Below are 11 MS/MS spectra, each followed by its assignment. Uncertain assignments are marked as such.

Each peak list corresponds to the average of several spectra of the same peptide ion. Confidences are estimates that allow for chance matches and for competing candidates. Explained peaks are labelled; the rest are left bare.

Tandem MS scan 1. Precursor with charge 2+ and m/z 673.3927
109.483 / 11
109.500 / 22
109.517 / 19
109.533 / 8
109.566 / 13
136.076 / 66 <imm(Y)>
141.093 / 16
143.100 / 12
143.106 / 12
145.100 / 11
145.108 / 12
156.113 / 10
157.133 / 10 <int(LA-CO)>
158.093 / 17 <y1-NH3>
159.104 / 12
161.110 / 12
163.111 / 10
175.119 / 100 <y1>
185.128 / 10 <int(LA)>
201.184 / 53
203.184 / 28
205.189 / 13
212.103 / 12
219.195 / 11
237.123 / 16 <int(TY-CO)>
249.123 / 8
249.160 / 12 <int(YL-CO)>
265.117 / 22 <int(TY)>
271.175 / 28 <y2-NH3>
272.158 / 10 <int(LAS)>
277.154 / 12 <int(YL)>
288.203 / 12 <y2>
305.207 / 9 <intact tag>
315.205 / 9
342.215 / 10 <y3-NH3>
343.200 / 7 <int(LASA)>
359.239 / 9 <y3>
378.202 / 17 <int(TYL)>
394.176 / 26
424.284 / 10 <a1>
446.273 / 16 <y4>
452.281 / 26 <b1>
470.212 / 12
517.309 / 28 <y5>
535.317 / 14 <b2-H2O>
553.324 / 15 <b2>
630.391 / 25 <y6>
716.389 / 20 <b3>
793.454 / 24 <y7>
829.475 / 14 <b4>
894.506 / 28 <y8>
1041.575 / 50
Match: [iTRAQ8plex]-FTYLASAIR
Posterior probability: 99%
Calculated monoisotopic mass: 1344.7708 Da
Source protein: Thylakoid lumenal 29 kDa protein, chloroplastic (TL29, P82281)
Organism: Arabidopsis thaliana
Stretches of unproven order: none

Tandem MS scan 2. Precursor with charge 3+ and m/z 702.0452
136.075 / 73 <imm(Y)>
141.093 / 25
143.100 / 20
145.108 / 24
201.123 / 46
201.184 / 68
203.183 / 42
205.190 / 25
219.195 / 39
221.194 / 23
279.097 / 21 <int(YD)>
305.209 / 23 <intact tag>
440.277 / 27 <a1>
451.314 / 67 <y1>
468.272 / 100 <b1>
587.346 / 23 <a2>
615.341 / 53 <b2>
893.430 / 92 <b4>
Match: [iTRAQ8plex]-YFYDITDLGNFK[iTRAQ8plex]
Posterior probability: 90%
Calculated monoisotopic mass: 2103.1138 Da
Source protein: 3-isopropylmalate dehydratase large subunit, chloroplastic (IIL1, Q94AR8)
Organism: Arabidopsis thaliana
Stretches of unproven order: Y3-D4, I5-F11

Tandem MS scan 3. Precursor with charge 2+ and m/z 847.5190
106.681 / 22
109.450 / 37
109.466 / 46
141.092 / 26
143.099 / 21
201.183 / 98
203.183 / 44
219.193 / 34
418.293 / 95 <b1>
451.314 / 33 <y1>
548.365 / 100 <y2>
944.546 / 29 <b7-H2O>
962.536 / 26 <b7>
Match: [iTRAQ8plex]-ISAADLSLAPK[iTRAQ8plex]
Posterior probability: 90%
Calculated monoisotopic mass: 1693.0235 Da
Source protein: Glutathione S-transferase DHAR3, chloroplastic (DHAR3, Q8LE52)
Organism: Arabidopsis thaliana
Stretches of unproven order: S2-S7, L8-A9

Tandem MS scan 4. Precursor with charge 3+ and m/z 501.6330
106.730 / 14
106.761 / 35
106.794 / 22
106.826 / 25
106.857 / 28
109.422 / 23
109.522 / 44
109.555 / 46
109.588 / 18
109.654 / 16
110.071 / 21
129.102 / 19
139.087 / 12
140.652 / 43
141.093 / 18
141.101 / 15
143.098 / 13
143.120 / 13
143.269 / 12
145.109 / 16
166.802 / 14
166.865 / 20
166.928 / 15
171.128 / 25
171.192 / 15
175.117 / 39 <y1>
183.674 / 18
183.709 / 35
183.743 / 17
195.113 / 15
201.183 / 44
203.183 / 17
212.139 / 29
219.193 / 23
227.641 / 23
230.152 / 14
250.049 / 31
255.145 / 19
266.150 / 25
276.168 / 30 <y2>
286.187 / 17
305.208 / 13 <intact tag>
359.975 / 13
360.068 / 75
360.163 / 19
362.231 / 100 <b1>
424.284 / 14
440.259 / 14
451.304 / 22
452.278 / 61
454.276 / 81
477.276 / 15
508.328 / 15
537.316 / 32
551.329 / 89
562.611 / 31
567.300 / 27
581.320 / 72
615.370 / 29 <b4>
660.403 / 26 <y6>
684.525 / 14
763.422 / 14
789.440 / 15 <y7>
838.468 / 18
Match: [iTRAQ8plex]-GPVGVEGLLTTR
Posterior probability: 90%
Calculated monoisotopic mass: 1501.8771 Da
Stretches of unproven order: P2-G4, G7-T10

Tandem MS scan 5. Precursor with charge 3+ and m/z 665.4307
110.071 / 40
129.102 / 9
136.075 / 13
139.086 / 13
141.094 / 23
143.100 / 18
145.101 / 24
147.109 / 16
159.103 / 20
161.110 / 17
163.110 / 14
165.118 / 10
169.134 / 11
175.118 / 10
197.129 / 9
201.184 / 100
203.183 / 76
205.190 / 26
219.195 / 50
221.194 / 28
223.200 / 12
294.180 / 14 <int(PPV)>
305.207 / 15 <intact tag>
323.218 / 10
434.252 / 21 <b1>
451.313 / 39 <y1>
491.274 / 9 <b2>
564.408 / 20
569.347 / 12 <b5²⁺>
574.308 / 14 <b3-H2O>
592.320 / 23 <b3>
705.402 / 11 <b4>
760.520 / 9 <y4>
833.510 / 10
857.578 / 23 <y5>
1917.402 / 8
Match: [iTRAQ8plex]-EGTLK[iTRAQ8plex]PPVIK[iTRAQ8plex]
Posterior probability: 99%
Calculated monoisotopic mass: 1993.2704 Da
Source protein: Probable plastid-lipid-associated protein 3, chloroplastic (PAP3, O82291)
Organism: Arabidopsis thaliana
Stretches of unproven order: P7-I9

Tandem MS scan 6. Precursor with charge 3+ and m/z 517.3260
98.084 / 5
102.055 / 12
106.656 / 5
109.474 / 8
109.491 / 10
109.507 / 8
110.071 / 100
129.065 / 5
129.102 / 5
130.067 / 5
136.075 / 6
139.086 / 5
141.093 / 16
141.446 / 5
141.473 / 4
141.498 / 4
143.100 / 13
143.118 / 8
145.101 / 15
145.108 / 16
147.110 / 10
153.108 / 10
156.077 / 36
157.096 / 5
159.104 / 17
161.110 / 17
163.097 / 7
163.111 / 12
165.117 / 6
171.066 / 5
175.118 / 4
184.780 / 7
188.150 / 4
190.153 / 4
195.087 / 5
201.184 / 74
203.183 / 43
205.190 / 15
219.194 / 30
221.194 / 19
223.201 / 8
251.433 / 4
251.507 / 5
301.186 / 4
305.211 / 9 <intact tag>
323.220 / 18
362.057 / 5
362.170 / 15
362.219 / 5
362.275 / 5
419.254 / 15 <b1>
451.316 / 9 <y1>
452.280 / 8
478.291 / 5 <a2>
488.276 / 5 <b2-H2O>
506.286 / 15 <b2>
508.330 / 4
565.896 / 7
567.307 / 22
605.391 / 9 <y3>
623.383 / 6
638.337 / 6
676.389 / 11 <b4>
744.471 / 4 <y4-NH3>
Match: [iTRAQ8plex]-NSIGIRPGK[iTRAQ8plex]
Posterior probability: 90%
Calculated monoisotopic mass: 1548.9561 Da
Stretches of unproven order: I3-G4, I5-R6, P7-G8

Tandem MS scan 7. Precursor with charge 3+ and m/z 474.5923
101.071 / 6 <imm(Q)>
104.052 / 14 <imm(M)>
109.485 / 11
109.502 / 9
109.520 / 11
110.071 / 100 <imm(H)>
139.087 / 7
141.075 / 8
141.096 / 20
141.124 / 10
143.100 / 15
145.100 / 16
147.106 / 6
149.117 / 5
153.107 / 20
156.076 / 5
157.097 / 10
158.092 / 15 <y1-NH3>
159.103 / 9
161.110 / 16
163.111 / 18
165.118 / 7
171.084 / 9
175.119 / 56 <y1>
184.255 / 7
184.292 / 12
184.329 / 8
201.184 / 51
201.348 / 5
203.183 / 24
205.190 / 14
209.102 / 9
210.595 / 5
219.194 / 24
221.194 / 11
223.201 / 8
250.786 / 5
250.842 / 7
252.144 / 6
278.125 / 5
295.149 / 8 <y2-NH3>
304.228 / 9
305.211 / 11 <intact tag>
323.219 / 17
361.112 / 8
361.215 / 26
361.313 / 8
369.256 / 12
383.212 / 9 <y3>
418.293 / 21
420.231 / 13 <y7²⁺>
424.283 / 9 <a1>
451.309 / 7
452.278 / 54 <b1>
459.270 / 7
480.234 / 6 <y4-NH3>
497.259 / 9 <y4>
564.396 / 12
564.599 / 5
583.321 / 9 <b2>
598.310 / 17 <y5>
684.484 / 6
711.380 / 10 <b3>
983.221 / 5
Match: [iTRAQ8plex]-FMQLTNAHR
Posterior probability: 99%
Calculated monoisotopic mass: 1420.7552 Da
Source protein: ATP synthase subunit O, mitochondrial (At5g13450, Q96251)
Organism: Arabidopsis thaliana
Stretches of unproven order: A7-H8

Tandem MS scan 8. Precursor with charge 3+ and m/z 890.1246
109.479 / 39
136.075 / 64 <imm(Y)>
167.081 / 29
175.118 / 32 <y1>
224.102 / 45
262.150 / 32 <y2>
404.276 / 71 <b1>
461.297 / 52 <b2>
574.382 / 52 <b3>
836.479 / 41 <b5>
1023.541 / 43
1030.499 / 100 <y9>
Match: [iTRAQ8plex]-VGIFDADVYGPSLPTMVNPESR
Posterior probability: 90%
Calculated monoisotopic mass: 2667.3521 Da
Source protein: Fe-S cluster assembly factor HCF101, chloroplastic (HCF101, Q6STH5)
Organism: Arabidopsis thaliana
Stretches of unproven order: F4-D5, A6-L13, P14-E20

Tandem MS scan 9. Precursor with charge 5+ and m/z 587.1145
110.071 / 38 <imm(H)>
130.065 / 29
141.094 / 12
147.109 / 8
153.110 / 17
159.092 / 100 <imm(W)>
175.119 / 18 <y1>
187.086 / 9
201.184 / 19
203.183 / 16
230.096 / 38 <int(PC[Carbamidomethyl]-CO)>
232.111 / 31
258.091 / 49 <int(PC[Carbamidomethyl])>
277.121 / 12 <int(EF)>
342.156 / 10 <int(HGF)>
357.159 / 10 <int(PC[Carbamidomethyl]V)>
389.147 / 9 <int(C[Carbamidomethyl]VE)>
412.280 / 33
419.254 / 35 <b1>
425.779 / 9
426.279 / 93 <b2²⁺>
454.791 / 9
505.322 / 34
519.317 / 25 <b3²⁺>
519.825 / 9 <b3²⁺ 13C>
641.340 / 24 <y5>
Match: [iTRAQ8plex]-NK[iTRAQ8plex]WIPC[Carbamidomethyl]VEFELEHGFVYR
Posterior probability: 90%
Calculated monoisotopic mass: 2930.5363 Da
Stretches of unproven order: I4-H13, G14-Y17

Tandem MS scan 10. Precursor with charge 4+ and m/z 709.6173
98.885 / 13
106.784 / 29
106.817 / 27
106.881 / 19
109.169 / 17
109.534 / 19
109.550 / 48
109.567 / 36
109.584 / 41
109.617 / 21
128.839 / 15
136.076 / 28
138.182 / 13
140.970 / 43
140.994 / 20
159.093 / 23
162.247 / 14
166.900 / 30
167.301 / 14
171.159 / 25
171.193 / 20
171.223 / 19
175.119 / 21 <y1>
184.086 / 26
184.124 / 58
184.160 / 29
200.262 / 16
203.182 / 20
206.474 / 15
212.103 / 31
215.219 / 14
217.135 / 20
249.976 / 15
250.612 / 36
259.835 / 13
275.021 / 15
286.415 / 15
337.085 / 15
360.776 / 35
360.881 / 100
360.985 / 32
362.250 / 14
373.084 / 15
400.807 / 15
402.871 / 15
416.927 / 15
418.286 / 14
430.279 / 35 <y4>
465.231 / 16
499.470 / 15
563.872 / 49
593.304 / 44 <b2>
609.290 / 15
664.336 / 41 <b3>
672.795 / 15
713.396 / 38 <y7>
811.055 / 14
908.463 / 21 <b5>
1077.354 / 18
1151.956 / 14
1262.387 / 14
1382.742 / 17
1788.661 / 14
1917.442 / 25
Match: [iTRAQ8plex]-C[Carbamidomethyl]QAPFLLDDPNVGMLFPADAIAR
Posterior probability: 45%
Alternative assignments: [iTRAQ8plex]-C[Carbamidomethyl]QAPFLLDDPNVGMIFPADAIAR - 45%
Leucine and isoleucine cannot be told apart here.

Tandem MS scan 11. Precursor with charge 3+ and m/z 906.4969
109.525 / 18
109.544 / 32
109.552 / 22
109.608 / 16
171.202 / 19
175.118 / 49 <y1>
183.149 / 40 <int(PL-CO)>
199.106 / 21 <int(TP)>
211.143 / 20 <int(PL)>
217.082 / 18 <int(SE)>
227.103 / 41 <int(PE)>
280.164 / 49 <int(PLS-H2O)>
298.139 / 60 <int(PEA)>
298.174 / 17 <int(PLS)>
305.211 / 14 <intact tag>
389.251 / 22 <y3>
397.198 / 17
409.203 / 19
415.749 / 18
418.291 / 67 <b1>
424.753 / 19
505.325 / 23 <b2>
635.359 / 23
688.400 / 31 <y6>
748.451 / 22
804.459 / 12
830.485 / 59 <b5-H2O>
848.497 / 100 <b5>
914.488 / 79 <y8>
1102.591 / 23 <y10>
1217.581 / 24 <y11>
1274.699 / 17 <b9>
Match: [iTRAQ8plex]-LSEITPLSELLDSTPEAVETLR
Posterior probability: 90%
Calculated monoisotopic mass: 2716.4689 Da
Source protein: protein SLOW GREEN 1, chloroplastic (SG1, Q9LS48)
Organism: Arabidopsis thaliana
Stretches of unproven order: E3-T5, P6-E9, S13-T14, P15-E16, A17-E19, T20-L21

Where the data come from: The sample material stems from Arabidopsis thaliana. MS2 fragmentation method: HCD.